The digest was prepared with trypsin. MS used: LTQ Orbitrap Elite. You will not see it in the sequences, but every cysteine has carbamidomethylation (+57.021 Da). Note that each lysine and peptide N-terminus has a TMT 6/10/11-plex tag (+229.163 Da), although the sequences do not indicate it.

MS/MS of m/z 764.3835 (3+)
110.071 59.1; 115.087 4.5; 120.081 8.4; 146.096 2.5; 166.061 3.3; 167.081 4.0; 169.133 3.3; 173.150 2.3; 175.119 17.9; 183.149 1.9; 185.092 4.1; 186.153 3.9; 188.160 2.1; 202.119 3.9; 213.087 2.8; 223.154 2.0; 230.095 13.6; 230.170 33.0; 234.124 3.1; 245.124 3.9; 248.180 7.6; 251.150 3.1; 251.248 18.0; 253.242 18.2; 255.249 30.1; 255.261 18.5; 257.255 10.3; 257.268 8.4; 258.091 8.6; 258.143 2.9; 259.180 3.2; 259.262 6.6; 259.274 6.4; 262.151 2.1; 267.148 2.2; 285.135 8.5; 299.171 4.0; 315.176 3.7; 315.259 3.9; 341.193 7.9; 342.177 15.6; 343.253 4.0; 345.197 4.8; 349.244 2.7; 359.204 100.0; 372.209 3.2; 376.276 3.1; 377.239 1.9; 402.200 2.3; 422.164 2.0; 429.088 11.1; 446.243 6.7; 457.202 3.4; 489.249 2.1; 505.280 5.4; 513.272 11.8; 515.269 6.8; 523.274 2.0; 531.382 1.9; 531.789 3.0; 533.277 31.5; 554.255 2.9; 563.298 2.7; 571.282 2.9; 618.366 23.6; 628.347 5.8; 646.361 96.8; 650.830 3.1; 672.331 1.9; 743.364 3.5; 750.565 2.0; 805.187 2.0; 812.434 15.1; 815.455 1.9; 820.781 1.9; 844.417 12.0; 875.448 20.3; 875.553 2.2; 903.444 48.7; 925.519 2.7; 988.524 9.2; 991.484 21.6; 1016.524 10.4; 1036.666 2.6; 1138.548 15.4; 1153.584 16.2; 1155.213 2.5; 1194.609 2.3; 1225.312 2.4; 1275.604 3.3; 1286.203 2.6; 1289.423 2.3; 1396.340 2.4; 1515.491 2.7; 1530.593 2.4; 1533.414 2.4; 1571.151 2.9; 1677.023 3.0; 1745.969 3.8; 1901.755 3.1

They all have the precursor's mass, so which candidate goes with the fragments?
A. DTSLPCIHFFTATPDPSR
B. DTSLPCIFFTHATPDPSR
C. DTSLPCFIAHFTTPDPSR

Best fit: A
In terms of matched b and y ions, the counts are 18 for A, 13 for B and 10 for C.

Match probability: 99%
Peak identities: 175.119 y1 +R, 262.151 y2 +S, 359.204 y3 +P, 571.282 y5 +PD, 672.331 y6 +T, 743.364 y7 +A, 844.417 y8 +T, 991.484 y9 +F, 1138.548 y10 +F, 1275.604 y11 +H, 345.197 b1 +D, 446.243 b2 +T, 533.277 b3 +S, 646.361 b4 +L, 903.444 b6 +PC, 1016.524 b7 +I, 1153.584 b8 +H, 650.830 b9^2 +F, 245.124 y2-NH3, 341.193 y3-H2O, 342.177 y3-NH3, 457.202 y4-NH3, 554.255 y5-NH3, 515.269 b3-H2O, 628.347 b4-H2O, 505.280 a3, 618.366 a4, 875.448 a6, 167.081 internal-PS-H2O, 185.092 internal-PS, 213.087 internal-PD, 223.154 internal-IH-CO, 230.095 internal-PC-CO, 251.150 internal-IH, 258.091 internal-PC, 285.135 internal-HF, 110.071 imm(H), 120.081 imm(F), 230.170 intact tag